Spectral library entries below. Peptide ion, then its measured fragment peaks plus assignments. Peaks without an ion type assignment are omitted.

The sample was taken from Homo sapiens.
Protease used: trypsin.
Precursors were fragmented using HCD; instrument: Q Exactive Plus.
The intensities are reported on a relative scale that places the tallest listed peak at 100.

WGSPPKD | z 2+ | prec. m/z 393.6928
134.045 <7.1> [y1]
159.092 <97.0> [immonium W]
244.108 <8.9> [b2]
262.139 <9.9> [y2]
282.146 <2.6> [int(SPP)]
318.660 <3.6> [b6-NH3²⁺]
323.208 <27.0> [int(PPK)]
359.192 <25.3> [y3]
385.180 <23.7> [parent-NH3²⁺]
456.245 <100.0> [y4]
543.275 <11.0> [y5]
582.290 <10.9> [y6-H2O]
600.297 <24.4> [y6]
Reliability: 99%

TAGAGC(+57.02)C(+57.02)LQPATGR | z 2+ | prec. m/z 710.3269
145.097 <13.2> [a2]
175.118 <17.6> [y1]
230.113 <15.4> [b3]
501.276 <100.0> [y5]
629.340 <12.8> [y6]
902.452 <35.6> [y8]
1119.498 <52.1> [y10]
Reliability: 99%